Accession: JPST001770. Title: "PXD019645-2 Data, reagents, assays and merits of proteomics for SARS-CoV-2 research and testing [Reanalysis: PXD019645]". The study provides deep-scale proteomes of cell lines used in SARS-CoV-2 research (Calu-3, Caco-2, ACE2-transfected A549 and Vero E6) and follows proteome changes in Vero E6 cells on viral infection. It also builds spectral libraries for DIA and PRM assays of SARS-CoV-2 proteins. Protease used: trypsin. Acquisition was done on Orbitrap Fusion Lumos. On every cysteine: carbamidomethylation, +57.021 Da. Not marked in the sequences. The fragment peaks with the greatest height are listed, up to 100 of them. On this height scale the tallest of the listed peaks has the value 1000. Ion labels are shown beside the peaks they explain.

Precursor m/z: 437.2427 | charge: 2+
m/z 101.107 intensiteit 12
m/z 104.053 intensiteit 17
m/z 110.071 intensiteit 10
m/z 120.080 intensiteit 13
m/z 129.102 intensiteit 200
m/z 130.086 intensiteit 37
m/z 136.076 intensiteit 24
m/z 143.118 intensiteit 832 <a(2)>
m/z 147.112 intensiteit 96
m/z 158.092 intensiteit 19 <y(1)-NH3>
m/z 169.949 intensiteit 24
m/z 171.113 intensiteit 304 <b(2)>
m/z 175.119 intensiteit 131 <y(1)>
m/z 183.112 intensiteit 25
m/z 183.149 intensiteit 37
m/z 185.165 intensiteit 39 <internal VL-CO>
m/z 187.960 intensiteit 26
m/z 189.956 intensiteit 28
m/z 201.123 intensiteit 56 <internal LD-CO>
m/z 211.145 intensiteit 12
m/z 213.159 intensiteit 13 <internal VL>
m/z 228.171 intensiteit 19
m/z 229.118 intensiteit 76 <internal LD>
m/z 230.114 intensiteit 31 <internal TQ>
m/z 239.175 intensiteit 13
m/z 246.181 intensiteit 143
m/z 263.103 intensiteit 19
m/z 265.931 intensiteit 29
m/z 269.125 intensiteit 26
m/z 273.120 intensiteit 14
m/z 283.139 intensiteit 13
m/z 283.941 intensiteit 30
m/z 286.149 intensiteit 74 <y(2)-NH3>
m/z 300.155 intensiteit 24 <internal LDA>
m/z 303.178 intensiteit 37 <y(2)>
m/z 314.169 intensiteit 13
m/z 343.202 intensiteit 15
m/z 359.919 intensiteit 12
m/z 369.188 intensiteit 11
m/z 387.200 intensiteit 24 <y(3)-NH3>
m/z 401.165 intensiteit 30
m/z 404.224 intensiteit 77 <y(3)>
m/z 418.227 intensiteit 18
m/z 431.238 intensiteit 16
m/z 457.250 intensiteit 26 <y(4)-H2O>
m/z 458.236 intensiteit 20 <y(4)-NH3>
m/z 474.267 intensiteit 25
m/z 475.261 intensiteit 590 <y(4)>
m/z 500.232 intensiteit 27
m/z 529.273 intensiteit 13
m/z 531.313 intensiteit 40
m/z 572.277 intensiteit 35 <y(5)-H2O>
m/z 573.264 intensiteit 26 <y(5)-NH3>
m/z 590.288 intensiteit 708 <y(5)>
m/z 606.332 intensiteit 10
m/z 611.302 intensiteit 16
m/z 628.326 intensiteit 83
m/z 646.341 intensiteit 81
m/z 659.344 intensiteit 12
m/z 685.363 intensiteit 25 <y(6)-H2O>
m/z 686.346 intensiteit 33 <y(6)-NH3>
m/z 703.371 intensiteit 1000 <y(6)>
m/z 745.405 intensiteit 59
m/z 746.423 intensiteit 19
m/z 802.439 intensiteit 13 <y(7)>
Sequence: AVLDATQR
How sure: 0.99
Other contenders: -
Modifications: none; Formula: C36H64N12O13; Calculated mass: 872.4716 Da; Share of listed intensity explained: 75%; Neutral mass: 872.471 Da; Stretches of unproven order: none